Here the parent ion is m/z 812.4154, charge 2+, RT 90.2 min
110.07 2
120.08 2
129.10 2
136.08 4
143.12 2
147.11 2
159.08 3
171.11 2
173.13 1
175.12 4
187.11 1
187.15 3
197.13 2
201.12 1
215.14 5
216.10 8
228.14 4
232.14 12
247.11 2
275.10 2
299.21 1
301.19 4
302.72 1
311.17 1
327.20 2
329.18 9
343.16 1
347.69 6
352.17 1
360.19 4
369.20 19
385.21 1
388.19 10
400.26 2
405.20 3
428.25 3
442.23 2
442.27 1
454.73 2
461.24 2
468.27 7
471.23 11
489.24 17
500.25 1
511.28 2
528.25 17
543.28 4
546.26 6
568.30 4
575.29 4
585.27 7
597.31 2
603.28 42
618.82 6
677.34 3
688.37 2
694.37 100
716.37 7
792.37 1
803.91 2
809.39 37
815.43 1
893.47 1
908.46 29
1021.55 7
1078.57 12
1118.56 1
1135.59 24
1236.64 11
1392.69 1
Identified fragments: 110.07 is imm(H), 136.08 is imm(Y), 143.12 is int(GL-CO), 159.08 is int(TG), 171.11 is int(GL), 175.12 is y1, 187.15 is int(LT-CO), 197.13 is int(LT-H2O), 215.14 is int(LT), 216.10 is int(TGG), 228.14 is int(GGL), 232.14 is y2, 247.11 is a2, 275.10 is b2, 327.20 is int(GGLV), 329.18 is int(LTGG), 352.17 is y3-NH3, 360.19 is a3, 369.20 is y3, 385.21 is int(GLVD), 388.19 is b3, 405.20 is y7++, 454.73 is y8++, 461.24 is a4, 468.27 is y4, 471.23 is b4-H2O, 489.24 is b4, 511.28 is y9++, 528.25 is b5-H2O, 546.26 is b5, 568.30 is y11++, 575.29 is a6, 585.27 is b6-H2O, 597.31 is y5, 603.28 is b6, 618.82 is y12++, 677.34 is y6-NH3, 688.37 is a7, 694.37 is y6, 716.37 is b7, 792.37 is y7-NH3, 809.39 is y7, 815.43 is b8, 908.46 is y8, 1021.55 is y9, 1078.57 is y10, 1118.56 is y11-NH3, 1135.59 is y11, 1236.64 is y12, 1392.69 is b13
Best match: (pyro)-QYLTGGLVDPEVHGR (99%)
PTMs: cyclisation to pyroglutamate on the N-terminus | Calculated mass: 1622.8053 Da | Intensity explained: 92% | Protein: Desmoplakin (DSP, P15924) | Residues whose order the peaks leave open: Q1-Y2

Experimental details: In terms of species, the sample is from Homo sapiens. Experimental condition: material: saliva; clinical group: healthy; fraction: 5. Ions fragmented via HCD.